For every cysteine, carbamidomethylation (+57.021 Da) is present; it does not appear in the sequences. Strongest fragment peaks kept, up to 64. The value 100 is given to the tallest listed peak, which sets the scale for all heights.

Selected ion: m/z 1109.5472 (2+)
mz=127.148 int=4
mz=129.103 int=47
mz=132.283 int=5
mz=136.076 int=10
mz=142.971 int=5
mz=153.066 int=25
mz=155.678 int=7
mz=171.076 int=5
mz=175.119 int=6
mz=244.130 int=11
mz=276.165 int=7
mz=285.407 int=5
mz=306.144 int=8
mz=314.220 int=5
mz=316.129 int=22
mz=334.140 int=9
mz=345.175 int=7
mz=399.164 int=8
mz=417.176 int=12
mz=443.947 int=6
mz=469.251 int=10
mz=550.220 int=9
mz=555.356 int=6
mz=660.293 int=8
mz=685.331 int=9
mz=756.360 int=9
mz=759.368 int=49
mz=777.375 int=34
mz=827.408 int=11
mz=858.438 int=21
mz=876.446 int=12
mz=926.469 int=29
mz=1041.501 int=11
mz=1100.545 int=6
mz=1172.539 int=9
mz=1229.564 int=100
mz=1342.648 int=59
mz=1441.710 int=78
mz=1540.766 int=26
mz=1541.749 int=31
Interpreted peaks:
y1 175.119
y3 469.251
y5 685.331
y6 756.360
y7 827.408
y8 926.469
y9 1041.501
y10 1172.539
y11 1229.564
y12 1342.648
y13 1441.710
y14 1540.766
b2 171.076
b3 334.140
b5 550.220
b7 777.375
b8 876.446
b2-18 153.066
b3-18 316.129
b4-18 417.176
b6-18 660.293
b7-18 759.368
b8-18 858.438
a3 306.144
precursor-18^2 1100.545
internal DK 244.130
internal TDK 345.175
Imm-Y 136.076
Top hit: [+42.0106]-AGYTDKVVIGMDVAASEFFR
Match confidence: good, 90%
PTMs: acetylation on the N-terminus | Formula: C100H152N24O31S | Theoretical neutral mass: 2217.0776 Da | Error: +1.0 ppm | Backbone bonds with an ion: 15 of 19 | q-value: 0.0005 | Protein: Alpha-enolase (ENO1, P06733) | Location: 234-253 | Species: Homo sapiens | Observed mass: 2217.080 Da | Order not fixed by the main ion series: A1-G2, T4-D5, S16-E17

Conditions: Sample from Homo sapiens. The study asks whether proteolytic degradation of podocyte cytoskeletal proteins in kidneys donated after brain death relates to post-transplant graft dysfunction. Pooled donor kidney biopsies from suboptimal and good outcome groups were separated by SDS-PAGE, and gel lanes were cut into slices for protein topography and migration analysis (PROTOMAP). Each pool was run in two aliquot lanes. Recorded for this sample: run type: fraction series; material: kidney cortex biopsy, pooled; fraction: gel slice 14. Cleaved with trypsin. Spectra from Q Exactive HF.